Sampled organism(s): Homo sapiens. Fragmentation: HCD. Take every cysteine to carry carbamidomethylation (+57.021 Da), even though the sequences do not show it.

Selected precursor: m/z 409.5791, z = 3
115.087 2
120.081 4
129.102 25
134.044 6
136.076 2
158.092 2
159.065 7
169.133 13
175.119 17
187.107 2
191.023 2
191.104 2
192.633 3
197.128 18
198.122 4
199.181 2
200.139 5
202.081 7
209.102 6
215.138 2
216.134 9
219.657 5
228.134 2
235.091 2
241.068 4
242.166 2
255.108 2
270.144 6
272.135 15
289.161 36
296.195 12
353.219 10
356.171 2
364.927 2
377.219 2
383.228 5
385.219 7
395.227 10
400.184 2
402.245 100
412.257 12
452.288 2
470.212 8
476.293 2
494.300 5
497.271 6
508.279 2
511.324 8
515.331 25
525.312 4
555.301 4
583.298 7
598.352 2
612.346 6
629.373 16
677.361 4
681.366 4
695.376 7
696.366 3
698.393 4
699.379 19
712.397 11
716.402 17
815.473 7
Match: SKPVVSNILNR (probable); KSPVVSNILNR (outside chance)
Two adjacent residues could be the other way round.
PTMs: none; Error: +1.0 ppm; Intensity explained: 74%; Residues the ladder does not order: S1-K2, P3-V4
Fragment ions (best match):
115.087 2 ?
120.081 4 ?
129.102 25 ?
134.044 6 ?
136.076 2 ?
158.092 2 y_1-NH3
159.065 7 ?
169.133 13 PV-CO internal
175.119 17 y_1
187.107 2 VS internal
191.023 2 ?
191.104 2 ?
192.633 3 ?
197.128 18 PV internal
198.122 4 b_2-H2O
199.181 2 ?
200.139 5 NI-CO internal
202.081 7 SN internal
209.102 6 ?
215.138 2 ?
216.134 9 b_2
219.657 5 ?
228.134 2 NI internal
235.091 2 ?
241.068 4 ?
242.166 2 ?
255.108 2 ?
270.144 6 ?
272.135 15 y_2-NH3
289.161 36 y_2
296.195 12 PVV internal
353.219 10 ?
356.171 2 ?
364.927 2 ?
377.219 2 ?
383.228 5 PVVS internal
385.219 7 y_3-NH3
395.227 10 b_4-NH3
400.184 2 ?
402.245 100 y_3
412.257 12 b_4
452.288 2 ?
470.212 8 ?
476.293 2 ?
494.300 5 b_5-NH3
497.271 6 PVVSN internal
508.279 2 ?
511.324 8 b_5
515.331 25 y_4
525.312 4 ?
555.301 4 ?
583.298 7 ?
598.352 2 b_6
612.346 6 y_5-NH3
629.373 16 y_5
677.361 4 ?
681.366 4 ?
695.376 7 b_7-NH3
696.366 3 ?
698.393 4 y_6-H2O
699.379 19 y_6-NH3
712.397 11 b_7
716.402 17 y_6
815.473 7 y_7